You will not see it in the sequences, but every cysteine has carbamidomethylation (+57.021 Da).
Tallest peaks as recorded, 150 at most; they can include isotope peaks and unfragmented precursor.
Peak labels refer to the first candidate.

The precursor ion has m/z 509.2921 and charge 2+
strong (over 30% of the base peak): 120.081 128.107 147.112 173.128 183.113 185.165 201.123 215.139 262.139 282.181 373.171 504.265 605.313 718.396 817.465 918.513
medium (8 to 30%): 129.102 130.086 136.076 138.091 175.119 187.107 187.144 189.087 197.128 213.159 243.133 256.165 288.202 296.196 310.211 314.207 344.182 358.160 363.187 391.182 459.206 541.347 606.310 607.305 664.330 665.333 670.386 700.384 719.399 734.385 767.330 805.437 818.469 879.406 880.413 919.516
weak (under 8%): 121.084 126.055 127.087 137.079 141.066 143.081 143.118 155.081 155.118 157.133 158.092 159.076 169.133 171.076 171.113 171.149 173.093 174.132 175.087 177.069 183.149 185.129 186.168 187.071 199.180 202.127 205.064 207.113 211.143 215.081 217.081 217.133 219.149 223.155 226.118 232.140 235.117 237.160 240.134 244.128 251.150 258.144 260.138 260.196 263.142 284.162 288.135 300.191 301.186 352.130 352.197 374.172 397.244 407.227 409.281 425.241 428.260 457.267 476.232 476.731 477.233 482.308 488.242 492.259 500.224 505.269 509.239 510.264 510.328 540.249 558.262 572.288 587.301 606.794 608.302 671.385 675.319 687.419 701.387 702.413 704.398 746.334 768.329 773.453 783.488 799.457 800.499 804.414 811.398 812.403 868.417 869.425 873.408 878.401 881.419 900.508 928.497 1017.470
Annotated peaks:
173.128: a_2
718.396: y_6
605.313: y_5
817.465: y_7
201.123: b_2
262.139: y_2
183.113: b_2-H2O
918.513: y_8
185.165: internal VL-CO
373.171: y_3-H2O
282.181: b_3-H2O
504.265: y_4
147.112: y_1
215.139: internal LT
129.102: y_1-H2O
818.469: y_7 isotope
719.399: y_6 isotope
391.182: y_3
213.159: internal VL
130.086: y_1-NH3
187.144: internal LT-CO
314.207: internal TVL
606.310: y_5 isotope
197.128: internal LT-H2O
296.196: internal TVL-H2O
919.516: y_8 isotope
700.384: y_6-H2O
243.133: internal LQ[+0.9840]
459.206: internal TLQ[+0.9840]D
344.182: internal TLQ[+0.9840]
358.160: internal LQ[+0.9840]D
174.132: a_2 isotope
457.267: internal LTLQ[+0.9840]
244.128: y_2-H2O
300.191: b_3
505.269: y_4 isotope
900.508: y_8-H2O
587.301: y_5-H2O
799.457: y_7-H2O
263.142: y_2 isotope
202.127: b_2 isotope
701.387: y_6-H2O isotope
186.168: internal VL-CO isotope
374.172: y_3-H2O isotope
Rank 1: VTVLTLQ[+0.9840]DK
How sure: firm, 99%
Elemental formula: C45H80N10O16
Calculated monoisotopic mass: 1016.5754 Da
Precursor mass error: -5.6 ppm
Matched intensity: 60%
Backbone bonds with an ion: 8 of 8
Protein: SUMO-activating enzyme subunit 2 (UBA2, Q9UBT2)
Taxon: Homo sapiens
Precursor neutral mass: 1016.570 Da
Stretches of unproven order: none

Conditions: Species sampled: Homo sapiens. Sample conditions: run type: fraction series; strain: HEK293; material: cells; dose: 250 µg peptide; fraction: 04. Digestion of the proteins employed trypsin. Fragmentation method: HCD.